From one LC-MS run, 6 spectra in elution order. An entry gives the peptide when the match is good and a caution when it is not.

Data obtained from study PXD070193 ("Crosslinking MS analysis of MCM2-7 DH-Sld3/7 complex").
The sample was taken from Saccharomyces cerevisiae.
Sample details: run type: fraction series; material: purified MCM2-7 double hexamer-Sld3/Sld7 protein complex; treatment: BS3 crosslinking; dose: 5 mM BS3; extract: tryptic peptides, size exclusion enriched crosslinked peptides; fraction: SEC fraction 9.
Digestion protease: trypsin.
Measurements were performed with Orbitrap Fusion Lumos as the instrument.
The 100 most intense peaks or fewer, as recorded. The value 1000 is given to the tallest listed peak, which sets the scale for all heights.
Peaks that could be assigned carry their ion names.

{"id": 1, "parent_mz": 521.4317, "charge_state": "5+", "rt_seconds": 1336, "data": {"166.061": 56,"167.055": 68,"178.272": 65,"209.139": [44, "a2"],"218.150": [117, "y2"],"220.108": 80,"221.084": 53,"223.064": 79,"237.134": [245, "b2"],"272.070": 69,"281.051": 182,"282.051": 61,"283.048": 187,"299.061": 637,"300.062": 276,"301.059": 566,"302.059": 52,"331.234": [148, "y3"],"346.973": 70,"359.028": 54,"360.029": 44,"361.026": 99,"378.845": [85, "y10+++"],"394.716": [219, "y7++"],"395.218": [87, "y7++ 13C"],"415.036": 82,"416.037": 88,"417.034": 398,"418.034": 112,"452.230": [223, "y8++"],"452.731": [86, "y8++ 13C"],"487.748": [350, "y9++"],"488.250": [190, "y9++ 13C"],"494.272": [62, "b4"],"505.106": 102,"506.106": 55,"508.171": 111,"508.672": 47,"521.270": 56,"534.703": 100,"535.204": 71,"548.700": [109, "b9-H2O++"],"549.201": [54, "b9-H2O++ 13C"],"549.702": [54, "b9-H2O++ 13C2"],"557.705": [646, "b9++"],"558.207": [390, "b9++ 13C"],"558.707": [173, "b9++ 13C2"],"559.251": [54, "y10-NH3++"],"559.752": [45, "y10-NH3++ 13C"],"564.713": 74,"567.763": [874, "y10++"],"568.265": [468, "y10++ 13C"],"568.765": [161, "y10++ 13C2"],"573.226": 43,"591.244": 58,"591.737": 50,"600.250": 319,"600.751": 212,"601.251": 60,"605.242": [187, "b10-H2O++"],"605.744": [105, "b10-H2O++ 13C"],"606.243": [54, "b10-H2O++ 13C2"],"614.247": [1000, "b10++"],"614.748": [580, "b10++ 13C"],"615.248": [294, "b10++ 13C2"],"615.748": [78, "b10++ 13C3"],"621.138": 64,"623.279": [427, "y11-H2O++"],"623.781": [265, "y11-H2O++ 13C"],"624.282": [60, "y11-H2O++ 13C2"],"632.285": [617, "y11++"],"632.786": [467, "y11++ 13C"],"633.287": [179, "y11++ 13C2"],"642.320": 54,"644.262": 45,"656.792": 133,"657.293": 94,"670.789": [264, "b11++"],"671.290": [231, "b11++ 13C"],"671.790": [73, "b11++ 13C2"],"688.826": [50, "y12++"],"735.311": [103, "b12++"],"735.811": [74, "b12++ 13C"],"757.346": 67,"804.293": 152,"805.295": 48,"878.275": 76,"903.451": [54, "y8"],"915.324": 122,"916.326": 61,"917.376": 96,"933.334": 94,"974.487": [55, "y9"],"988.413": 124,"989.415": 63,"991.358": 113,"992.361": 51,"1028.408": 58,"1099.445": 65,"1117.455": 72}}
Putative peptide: VHKEC(triox)C(cam)HGDLLEC(cam)ADDRADLAK - 85%
Chemical formula: C103H167N33O40S3
Calculated monoisotopic mass: 2602.1210 Da
Intensity explained: 61%
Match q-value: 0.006
Taxon: Bos taurus
Neutral mass: 2602.122 Da

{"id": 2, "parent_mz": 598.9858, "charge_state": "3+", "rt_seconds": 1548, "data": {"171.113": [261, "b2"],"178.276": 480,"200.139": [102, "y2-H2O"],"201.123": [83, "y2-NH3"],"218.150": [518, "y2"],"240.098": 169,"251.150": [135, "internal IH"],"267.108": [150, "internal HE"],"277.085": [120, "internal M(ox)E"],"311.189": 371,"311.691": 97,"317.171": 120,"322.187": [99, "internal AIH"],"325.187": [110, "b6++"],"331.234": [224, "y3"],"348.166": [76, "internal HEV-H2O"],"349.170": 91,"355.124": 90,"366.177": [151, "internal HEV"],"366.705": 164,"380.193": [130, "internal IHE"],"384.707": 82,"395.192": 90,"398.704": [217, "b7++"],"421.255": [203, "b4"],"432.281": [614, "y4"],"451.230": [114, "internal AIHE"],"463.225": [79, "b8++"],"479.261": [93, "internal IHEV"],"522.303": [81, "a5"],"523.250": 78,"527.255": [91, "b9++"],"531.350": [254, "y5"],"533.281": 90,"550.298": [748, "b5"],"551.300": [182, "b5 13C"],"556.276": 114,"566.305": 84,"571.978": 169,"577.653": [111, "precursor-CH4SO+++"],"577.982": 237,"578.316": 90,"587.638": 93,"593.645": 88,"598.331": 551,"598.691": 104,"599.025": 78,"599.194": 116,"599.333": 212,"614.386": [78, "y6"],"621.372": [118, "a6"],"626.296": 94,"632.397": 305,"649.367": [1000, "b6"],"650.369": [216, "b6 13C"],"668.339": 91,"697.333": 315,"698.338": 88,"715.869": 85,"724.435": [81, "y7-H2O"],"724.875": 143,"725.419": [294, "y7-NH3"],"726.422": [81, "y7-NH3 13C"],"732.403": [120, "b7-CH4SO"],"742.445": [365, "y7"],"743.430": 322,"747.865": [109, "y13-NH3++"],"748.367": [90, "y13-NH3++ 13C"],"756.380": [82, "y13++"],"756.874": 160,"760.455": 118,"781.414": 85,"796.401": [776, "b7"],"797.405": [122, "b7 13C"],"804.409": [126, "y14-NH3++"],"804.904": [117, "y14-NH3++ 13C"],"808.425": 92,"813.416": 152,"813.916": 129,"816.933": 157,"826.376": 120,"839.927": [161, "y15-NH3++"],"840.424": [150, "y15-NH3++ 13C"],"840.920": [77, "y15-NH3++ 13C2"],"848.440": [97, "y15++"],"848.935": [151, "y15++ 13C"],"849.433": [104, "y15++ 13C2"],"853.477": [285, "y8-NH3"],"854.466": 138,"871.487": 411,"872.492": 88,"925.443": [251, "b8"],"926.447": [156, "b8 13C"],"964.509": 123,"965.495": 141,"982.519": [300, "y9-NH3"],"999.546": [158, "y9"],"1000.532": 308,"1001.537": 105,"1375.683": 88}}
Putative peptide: VAIHEVM(ox)EQQT(-h2o)VTIAK - 65%
Neutral mass: 1793.936 Da

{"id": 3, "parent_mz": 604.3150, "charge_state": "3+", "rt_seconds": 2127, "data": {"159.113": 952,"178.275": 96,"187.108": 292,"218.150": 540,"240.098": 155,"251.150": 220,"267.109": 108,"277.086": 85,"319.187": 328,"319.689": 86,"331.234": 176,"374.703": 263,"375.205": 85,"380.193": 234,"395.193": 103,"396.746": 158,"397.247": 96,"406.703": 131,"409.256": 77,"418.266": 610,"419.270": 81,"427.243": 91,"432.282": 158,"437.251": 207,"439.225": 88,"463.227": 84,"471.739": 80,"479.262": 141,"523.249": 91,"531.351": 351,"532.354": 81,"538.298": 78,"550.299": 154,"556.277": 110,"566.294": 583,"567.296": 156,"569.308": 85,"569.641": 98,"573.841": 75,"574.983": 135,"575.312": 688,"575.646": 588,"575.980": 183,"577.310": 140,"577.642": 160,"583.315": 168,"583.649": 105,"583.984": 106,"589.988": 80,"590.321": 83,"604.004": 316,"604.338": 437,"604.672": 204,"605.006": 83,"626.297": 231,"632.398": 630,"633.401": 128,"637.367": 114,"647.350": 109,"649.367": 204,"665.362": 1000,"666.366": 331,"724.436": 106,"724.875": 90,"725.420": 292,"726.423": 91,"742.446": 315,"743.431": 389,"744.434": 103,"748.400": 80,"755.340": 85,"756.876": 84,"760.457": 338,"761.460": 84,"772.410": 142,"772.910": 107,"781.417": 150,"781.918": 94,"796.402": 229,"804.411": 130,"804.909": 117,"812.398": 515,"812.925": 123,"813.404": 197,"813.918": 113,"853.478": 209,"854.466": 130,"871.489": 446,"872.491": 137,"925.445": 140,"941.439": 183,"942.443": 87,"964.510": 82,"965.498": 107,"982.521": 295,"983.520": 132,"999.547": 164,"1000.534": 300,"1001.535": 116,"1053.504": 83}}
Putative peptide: no peptide assigned
Neutral mass: 1809.923 Da

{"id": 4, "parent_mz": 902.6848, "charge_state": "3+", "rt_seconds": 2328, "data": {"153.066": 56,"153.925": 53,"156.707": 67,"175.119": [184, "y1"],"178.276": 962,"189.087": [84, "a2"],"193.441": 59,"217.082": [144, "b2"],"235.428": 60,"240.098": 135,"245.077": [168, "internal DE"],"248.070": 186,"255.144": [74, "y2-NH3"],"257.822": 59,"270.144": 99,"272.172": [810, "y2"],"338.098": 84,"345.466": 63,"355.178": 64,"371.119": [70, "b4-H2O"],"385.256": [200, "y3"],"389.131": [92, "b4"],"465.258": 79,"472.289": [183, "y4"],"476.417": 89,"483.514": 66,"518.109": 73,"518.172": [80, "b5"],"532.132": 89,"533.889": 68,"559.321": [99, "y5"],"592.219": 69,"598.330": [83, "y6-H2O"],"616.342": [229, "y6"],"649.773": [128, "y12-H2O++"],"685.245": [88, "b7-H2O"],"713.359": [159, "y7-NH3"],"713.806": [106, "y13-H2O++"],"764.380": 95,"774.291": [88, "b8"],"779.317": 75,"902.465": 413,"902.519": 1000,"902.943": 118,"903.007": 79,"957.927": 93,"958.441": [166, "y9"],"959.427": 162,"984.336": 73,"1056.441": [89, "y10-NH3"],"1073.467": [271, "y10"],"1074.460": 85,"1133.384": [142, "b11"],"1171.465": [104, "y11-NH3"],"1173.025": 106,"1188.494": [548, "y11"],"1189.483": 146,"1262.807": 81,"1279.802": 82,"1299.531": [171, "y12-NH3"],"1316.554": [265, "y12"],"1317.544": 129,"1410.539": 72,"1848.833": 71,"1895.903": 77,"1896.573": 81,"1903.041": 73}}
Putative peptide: SEGDEGQADEDEQQDDD(-h2o)MNGSSLPR - 85%
Chemical formula: C103H156N32O52S
Calculated monoisotopic mass: 2705.0267 Da
Intensity explained: 46%
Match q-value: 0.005
Taxon: Saccharomyces cerevisiae
Neutral mass: 2705.033 Da

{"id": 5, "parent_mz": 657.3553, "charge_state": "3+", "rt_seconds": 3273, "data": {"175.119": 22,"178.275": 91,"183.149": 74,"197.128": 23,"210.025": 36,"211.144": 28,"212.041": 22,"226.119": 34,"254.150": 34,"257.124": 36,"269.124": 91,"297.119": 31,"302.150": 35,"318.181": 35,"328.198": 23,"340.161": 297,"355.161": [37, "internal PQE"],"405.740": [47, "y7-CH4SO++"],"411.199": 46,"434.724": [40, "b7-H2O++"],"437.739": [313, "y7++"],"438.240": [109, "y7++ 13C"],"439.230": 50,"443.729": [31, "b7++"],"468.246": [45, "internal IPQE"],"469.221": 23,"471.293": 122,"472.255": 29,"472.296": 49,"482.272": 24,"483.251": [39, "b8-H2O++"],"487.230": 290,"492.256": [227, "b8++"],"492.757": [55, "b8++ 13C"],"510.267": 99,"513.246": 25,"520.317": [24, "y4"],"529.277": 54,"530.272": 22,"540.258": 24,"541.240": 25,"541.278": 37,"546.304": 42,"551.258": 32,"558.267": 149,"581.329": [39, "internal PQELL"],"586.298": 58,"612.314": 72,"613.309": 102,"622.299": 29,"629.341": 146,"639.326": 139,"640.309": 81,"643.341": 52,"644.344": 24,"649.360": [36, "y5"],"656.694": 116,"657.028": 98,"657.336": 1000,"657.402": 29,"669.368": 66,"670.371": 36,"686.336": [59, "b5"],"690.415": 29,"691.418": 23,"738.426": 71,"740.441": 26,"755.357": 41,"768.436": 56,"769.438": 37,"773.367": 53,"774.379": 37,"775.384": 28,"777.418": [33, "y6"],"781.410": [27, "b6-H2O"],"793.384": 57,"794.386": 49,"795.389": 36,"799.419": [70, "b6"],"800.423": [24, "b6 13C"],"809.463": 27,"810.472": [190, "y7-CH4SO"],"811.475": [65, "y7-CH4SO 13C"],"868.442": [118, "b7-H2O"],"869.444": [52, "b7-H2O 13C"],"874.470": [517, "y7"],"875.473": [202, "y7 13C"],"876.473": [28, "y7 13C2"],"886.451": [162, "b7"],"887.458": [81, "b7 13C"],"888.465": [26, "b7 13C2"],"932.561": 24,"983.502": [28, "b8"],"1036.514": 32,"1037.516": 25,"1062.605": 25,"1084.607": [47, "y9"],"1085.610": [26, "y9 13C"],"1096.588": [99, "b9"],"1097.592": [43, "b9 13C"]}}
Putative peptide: K(ac)KEEEISPIPQELLM(ox)K - 50%; or KK(ac)EEEISPIPQELLM(ox)K - 20%; or (ac)-KKEEEISPIPQELLM(ox)K - 15%
Taxon: Saccharomyces cerevisiae
Neutral mass: 1969.044 Da

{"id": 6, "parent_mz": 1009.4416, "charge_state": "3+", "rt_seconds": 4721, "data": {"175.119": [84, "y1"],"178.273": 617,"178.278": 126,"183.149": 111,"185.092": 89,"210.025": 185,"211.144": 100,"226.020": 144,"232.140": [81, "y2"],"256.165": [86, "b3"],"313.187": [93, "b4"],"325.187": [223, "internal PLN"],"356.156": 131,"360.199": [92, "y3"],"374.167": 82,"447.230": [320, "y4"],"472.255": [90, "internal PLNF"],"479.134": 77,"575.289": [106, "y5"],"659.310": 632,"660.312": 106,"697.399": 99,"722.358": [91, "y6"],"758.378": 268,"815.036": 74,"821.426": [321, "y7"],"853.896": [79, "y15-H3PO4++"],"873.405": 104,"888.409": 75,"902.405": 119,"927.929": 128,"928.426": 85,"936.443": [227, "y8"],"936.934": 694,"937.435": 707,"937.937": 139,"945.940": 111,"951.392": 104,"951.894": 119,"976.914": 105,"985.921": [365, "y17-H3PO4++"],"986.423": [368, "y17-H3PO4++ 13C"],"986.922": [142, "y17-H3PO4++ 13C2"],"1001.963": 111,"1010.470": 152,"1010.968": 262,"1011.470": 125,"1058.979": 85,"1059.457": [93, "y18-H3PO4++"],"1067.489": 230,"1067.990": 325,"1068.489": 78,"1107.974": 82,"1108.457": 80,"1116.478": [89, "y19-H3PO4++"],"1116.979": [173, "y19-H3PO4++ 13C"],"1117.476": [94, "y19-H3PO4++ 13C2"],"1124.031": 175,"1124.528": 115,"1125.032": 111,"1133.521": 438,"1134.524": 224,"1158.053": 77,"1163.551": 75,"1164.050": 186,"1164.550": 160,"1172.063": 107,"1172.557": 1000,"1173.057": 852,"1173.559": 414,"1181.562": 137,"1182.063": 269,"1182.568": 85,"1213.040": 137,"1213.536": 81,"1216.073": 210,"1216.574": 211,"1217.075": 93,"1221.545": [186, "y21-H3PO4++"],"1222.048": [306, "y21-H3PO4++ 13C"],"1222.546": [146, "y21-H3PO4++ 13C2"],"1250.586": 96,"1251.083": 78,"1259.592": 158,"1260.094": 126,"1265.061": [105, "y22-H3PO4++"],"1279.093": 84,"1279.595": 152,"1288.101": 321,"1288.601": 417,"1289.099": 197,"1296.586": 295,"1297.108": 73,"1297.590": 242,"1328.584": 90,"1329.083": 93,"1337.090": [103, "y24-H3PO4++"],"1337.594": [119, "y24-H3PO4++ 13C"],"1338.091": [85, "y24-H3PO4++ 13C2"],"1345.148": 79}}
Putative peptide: AAIGSSPLNFPS(ph)S(ph)SQRQ(deam)NSDVFQSQGR - 30%; or AAIGSSPLNFPS(ph)S(ph)SQRQN(deam)SDVFQSQGR - 30%; or AAIGSSPLNFPS(ph)S(ph)SQ(deam)RQNSDVFQSQGR - 30%
Taxon: Saccharomyces cerevisiae
Neutral mass: 3025.303 Da